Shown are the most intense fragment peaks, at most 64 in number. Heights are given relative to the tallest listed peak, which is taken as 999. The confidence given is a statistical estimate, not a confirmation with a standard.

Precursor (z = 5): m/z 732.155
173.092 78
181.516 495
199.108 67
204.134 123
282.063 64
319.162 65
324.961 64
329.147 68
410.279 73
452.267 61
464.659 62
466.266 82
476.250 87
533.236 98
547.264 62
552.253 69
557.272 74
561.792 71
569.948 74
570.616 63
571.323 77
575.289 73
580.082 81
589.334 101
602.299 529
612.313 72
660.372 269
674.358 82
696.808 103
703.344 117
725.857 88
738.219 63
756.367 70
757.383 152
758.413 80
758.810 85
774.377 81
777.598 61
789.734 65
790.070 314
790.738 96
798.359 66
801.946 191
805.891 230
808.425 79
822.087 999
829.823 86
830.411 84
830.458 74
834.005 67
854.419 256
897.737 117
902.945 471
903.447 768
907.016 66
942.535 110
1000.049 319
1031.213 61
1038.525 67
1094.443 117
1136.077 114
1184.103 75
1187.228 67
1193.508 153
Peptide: AEQGFGLAC(cam)C(cam)VPPPPSLAPPPPRPDTAATDAGAADGK
Est. probability: 0.90
Also possible: nothing close
Chemical formula: C158H246N44O52S2 | Monoisotopic mass: 3655.7399 Da | Bond coverage: 14 of 36 | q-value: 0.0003 | Protein match: Uncharacterized protein (CHLRE_01g029350v5, A0A2K3E6N2) | Position in protein: 551-587 | Species: Chlamydomonas reinhardtii | Order taken from the database: A1-Q3, G4-F5, G6-L7, S16-A18, P21-A34, G36-K37
Peak annotations: y26+++ 822.087 | y19++ 13C 903.447 | y19+++ 602.299 | y19++ 902.945 | y18++ 854.419 | y17++ 805.891 | b11 1193.508 | y24+++ 757.383 | y2 204.134 | b7 703.344 | b10 1094.443 | int(PPPPSL) 589.334 | b5 533.236 | int(PPPPS) 476.250 | int(PPSLA) 466.266 | b8 774.377 | a2 173.092 | y25++ 1184.103 | y18+++ 569.948 | b8-H2O 756.367 | b3 329.147 | y22++ 1038.525 | y25+++ 789.734 | y3 319.162

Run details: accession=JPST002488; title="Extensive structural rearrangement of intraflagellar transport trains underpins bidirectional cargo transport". Biological source: Chlamydomonas reinhardtii. The sample was digested using trypsin. Tandem mass spectra were obtained on Orbitrap Eclipse.